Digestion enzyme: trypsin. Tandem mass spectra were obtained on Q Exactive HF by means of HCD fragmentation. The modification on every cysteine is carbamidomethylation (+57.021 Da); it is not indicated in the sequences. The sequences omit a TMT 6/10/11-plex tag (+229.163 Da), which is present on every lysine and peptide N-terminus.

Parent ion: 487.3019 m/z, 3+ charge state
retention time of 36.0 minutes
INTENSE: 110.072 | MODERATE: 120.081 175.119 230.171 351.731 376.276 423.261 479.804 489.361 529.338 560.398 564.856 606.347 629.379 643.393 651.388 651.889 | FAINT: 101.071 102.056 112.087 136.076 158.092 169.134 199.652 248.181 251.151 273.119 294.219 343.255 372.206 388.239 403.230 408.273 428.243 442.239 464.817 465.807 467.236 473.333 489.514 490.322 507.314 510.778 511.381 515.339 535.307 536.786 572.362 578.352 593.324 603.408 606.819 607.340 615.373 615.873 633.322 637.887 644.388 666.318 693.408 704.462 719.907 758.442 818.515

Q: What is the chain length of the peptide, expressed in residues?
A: It has 8 residues.

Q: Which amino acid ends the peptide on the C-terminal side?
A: R, that is, arginine.

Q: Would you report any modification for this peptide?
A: No modifications to list.

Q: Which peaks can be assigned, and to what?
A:
mz,ion
102.056,immonium E
112.087,immonium R-NH3
158.092,y1-NH3
175.119,y1
230.171,tag ion
273.119,y2-NH3
294.219,b1++
351.731,b2++
403.230,y3
408.273,b3++
464.817,b4++
529.338,b5++
643.393,b7++
758.442,y6

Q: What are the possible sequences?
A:
  KDLLEIDR - 99%

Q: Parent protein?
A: Transmembrane anterior posterior transformation 1 (Tapt1, A0A8I6A632), residues 713 to 720 (other genes whose proteins hold it: 1).

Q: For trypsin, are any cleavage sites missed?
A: The number of missed sites is 1: after K1.

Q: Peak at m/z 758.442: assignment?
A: m/z 758.442: y6, the last 6 residues (LLEIDR), charge 1+.

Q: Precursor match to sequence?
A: The theoretical value, m/z 487.3010, yields a relative error of +1.8 ppm.